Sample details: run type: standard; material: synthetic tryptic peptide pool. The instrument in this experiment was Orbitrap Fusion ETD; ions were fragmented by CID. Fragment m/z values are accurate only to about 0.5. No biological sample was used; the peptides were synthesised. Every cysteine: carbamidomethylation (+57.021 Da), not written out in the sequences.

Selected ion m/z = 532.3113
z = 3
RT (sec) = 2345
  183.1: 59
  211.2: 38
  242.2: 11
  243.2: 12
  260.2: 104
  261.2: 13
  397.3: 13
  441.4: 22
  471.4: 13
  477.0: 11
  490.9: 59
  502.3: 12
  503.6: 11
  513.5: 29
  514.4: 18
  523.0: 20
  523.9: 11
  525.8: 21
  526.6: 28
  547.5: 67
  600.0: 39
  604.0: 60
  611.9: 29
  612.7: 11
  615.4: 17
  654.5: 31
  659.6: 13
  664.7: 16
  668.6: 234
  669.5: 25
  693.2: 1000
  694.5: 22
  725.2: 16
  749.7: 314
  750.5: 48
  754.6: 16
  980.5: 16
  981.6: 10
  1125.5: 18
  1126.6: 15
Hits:
1. PLGEQERAVILELK (prob. 0.99)
Explained intensity: 81%
Cleavages seen: 9 of 13
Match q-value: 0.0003
Order not shown by the fragments: G3-E4, Q5-E6, R7-A8, L13-K14
Assignments: 260.2 = y2 +LK; 600.0 = y10(2+); 693.2 = y12(2+) +GE; 749.7 = y13(2+) +L; 211.2 = b2 +PL; 654.5 = b6; 441.4 = b8(2+) +RA; 490.9 = b9(2+) +V; 547.5 = b10(2+) +I; 604.0 = b11(2+) +L; 668.6 = b12(2+) +E; 183.1 = a2; 526.6 = precursor-H2O(3+)